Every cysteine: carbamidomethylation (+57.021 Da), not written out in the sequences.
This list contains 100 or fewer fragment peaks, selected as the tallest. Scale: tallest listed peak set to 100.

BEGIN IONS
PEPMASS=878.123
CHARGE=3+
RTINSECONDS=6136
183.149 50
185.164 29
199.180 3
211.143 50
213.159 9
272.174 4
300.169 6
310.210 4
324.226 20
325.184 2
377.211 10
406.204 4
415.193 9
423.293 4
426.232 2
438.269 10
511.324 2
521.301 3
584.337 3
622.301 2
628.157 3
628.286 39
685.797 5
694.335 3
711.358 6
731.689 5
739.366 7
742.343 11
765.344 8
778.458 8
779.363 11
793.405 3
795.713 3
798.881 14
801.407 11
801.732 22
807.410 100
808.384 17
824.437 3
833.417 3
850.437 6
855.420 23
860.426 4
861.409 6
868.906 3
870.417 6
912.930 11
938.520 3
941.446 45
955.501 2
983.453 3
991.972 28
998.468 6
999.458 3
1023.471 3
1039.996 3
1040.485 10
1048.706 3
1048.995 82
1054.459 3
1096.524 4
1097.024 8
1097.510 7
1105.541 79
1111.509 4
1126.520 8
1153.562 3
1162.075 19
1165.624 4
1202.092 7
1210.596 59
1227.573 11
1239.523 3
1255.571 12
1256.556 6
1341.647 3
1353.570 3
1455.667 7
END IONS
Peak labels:
377.211 → y3 +TTR
406.204 → y6^2 +YRD
1255.571 → y11
628.286 → y11^2
685.797 → y12^2 +D
742.343 → y13^2 +I
798.881 → y14^2 +I
855.420 → y15^2 +I
912.930 → y16^2 +D
941.446 → y17^2 +G
991.972 → y18^2 +T
1048.995 → y19^2 +N
1105.541 → y20^2 +L
1162.075 → y21^2 +L
1210.596 → y22^2 +P
213.159 → b2 +LV
310.210 → b3 +P
423.293 → b4 +L
793.405 → y6-H2O
1353.570 → y12-NH3
983.453 → y18-NH3^2
1039.996 → y19-H2O^2
1040.485 → y19-NH3^2
1096.524 → y20-H2O^2
1097.024 → y20-NH3^2
1153.562 → y21-NH3^2
1202.092 → y22-NH3^2
185.164 → a2
183.149 → PL-CO internal
211.143 → PL internal
324.226 → PLL internal
438.269 → PLLN internal
Matches:
  LVPLLNTGDIIIDGGNSEYRDTTR [0.99]
Elemental formula: C113H186N32O40; Calculated mass: 2631.3504 Da

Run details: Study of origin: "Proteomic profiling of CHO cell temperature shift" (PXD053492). The sample was prepared from Cricetulus griseus. The sample: strain: CHO-K1 (monoclonal antibody producing); material: cells; medium: SFM-II; treatment: temperature shift to 31 °C. Digest: trypsin. Spectra from Orbitrap Eclipse, fragmentation method HCD.